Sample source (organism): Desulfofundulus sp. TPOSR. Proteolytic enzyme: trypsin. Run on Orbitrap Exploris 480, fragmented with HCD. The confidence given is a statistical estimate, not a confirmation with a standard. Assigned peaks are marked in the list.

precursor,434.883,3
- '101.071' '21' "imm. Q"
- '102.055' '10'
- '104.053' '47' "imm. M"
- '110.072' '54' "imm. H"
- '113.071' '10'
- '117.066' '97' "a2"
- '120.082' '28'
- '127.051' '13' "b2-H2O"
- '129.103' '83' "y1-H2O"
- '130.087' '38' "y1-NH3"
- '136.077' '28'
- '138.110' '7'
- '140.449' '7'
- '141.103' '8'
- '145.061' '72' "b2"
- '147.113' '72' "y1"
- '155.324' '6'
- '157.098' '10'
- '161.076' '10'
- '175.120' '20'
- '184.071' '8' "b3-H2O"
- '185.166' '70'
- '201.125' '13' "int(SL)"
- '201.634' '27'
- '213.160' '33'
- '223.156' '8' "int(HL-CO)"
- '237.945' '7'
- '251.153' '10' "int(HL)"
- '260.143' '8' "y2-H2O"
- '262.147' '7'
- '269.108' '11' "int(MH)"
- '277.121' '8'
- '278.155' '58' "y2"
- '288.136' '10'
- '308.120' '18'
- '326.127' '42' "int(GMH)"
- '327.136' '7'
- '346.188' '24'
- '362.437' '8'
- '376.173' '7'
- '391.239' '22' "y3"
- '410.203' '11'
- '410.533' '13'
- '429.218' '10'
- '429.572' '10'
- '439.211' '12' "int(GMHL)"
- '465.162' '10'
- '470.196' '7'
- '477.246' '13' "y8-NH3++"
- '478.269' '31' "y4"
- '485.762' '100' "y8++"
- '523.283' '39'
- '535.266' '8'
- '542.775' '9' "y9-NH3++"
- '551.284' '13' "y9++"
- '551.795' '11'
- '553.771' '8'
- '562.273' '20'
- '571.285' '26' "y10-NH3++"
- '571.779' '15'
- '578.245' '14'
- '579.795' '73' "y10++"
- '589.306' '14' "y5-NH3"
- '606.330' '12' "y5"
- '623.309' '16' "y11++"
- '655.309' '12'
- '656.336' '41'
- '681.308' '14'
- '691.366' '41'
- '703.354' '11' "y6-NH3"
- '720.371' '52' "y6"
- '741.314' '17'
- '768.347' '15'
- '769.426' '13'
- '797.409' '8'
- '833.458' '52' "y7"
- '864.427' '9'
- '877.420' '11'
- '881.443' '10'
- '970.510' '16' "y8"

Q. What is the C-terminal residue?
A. Lysine (K)

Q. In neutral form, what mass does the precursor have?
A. 1301.627 Da [(m/z − 1.00728) × 3].

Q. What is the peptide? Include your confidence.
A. GSGMHLNQSLMK
Est. probability: 0.99

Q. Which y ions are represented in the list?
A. y1, y2, y3, y4, y5, y6, y7, y8, y9, y10 and y11.